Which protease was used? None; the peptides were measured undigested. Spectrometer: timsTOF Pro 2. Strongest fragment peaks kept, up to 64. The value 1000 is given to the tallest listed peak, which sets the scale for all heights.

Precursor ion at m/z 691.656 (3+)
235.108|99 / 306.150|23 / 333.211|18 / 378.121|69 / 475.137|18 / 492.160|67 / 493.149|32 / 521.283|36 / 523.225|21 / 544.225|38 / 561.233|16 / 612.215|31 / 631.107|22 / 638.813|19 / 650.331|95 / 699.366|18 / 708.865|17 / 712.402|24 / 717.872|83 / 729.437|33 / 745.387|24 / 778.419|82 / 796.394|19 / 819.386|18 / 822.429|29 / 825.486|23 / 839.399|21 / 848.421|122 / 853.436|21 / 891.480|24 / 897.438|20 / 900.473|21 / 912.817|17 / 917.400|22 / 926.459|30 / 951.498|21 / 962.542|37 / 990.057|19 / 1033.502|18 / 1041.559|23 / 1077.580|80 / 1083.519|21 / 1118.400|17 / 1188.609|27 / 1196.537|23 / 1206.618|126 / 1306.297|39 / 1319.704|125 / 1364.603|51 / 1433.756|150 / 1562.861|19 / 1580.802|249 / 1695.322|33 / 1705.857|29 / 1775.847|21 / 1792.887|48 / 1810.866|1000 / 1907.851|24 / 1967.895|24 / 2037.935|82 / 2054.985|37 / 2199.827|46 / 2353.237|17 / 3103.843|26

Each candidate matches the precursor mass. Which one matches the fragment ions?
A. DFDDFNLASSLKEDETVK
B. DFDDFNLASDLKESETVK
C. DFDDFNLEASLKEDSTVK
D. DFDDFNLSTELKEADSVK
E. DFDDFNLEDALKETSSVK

E: DFDDFNLEDALKETSSVK. Matched ions (b and y): 8 for A, 8 for B, 9 for C, 9 for D and 15 for E.

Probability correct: 99%
Assigned peaks: 1810.866 is y16; 1580.802 is y14; 1433.756 is y13; 1206.618 is y11; 1319.704 is y12; 848.421 is y15++; 235.108 is a2; 650.331 is y6; 778.419 is y7; 1077.580 is y10; 378.121 is b3; 1792.887 is y16-H2O; 962.542 is y9; 521.283 is y5; 493.149 is b4; 1188.609 is y11-H2O; 891.480 is y8; 839.399 is y15-H2O++; 897.438 is y16-NH3++; 333.211 is y3; 475.137 is b4-H2O; 708.865 is y13-NH3++